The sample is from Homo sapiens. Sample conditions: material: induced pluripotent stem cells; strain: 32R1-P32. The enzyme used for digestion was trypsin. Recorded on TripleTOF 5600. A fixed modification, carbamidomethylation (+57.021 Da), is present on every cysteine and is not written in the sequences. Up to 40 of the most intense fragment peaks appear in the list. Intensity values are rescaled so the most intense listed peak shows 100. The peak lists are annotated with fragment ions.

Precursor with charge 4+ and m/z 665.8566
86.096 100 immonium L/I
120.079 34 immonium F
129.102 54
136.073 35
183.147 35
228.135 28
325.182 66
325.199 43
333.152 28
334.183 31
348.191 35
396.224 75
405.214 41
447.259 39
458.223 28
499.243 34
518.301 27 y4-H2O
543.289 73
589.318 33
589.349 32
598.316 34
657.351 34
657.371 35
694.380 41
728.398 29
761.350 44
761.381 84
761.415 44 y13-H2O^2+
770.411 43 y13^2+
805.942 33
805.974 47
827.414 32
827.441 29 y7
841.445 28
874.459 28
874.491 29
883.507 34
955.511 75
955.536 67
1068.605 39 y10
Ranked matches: {"TLFGFQSLVQREWVAAGHPFLTR": 0.60, "something else": 0.40}
Observed mass: 2659.397 Da